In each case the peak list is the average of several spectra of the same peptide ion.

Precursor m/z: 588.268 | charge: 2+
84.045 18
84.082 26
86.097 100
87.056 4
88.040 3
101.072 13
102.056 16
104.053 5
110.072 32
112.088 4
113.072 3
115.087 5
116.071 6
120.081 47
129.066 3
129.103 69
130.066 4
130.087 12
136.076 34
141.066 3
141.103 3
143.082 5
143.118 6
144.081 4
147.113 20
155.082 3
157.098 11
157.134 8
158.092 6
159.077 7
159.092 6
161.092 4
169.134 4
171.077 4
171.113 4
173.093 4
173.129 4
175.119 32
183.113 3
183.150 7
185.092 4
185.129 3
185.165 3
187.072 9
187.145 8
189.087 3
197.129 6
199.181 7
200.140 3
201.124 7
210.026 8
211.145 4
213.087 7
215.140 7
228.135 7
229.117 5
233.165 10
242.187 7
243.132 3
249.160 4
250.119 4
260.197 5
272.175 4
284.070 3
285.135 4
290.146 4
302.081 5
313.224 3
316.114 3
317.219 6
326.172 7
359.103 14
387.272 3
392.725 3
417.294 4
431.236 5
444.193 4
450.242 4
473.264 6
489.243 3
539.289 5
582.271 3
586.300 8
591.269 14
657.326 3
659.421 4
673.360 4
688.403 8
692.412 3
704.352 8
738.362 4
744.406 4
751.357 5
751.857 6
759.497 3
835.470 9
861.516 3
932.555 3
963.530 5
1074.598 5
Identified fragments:
175.119  y1
431.236  y4
591.269  y5
704.352  y6
302.081  b3
359.103  b4
158.092  y1-NH3
284.070  b3-H2O
228.135  internal GGL
84.045  Q-NH3 immonium
86.097  L/I immonium
101.072  Q immonium
112.088  R-NH3 immonium
Ranking:
  C[+39.9949]TGGLIC[+57.0215]GAQR (99%)
Modifications: cyclised carbamidomethylation on C1 and carbamidomethylation on C7
Intensity explained: 26%
Bonds covered: 6 of 10
Protein's organism: Escherichia coli
Order not fixed by the main ion series: C1-G3, G8-Q10

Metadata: The sample originates from Escherichia coli. Fragmentation | HCD.